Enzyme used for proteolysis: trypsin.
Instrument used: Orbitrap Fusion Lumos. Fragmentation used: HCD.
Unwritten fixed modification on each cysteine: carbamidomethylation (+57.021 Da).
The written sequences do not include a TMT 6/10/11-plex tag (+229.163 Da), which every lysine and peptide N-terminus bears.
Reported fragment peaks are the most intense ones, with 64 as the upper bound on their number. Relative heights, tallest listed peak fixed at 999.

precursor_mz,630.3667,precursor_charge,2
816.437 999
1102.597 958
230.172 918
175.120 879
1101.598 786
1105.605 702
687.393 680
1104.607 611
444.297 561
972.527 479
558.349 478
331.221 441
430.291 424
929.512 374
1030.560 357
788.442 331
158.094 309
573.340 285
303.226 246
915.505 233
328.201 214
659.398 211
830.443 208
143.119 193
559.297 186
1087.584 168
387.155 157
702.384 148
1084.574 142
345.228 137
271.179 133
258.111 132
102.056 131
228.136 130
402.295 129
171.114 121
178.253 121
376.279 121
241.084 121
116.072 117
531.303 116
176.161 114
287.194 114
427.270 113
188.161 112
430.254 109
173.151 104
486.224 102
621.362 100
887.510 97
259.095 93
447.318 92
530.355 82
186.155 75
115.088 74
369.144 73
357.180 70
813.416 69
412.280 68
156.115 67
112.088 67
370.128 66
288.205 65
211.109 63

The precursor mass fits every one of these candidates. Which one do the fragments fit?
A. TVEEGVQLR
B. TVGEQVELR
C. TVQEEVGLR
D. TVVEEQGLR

Candidate C: TVQEEVGLR.

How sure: high
Interpreted peaks:
m/z 816.437: b5
m/z 230.172: intact tag
m/z 175.120: y1
m/z 687.393: b4
m/z 444.297: y4
m/z 972.527: b7
m/z 558.349: b3
m/z 331.221: b1
m/z 430.291: b2
m/z 929.512: y8
m/z 788.442: a5
m/z 158.094: y1-NH3
m/z 573.340: y5
m/z 303.226: a1
m/z 915.505: b6
m/z 328.201: y3-NH3
m/z 659.398: a4
m/z 830.443: y7
m/z 143.119: internal GL-CO
m/z 387.155: internal QEE
m/z 702.384: y6
m/z 345.228: y3
m/z 271.179: y2-NH3
m/z 258.111: internal QE
m/z 102.056: imm. E
m/z 228.136: internal VQ
m/z 402.295: a2
m/z 171.114: internal GL
m/z 241.084: internal EE-H2O
m/z 427.270: y4-NH3
m/z 486.224: internal VQEE
m/z 621.362: parent-H2O(2+)
m/z 887.510: a6
m/z 259.095: internal EE
m/z 530.355: a3
m/z 369.144: internal QEE-H2O
m/z 357.180: internal VQE
m/z 813.416: y7-NH3
m/z 412.280: b2-H2O
m/z 112.088: imm. R-NH3
m/z 288.205: y2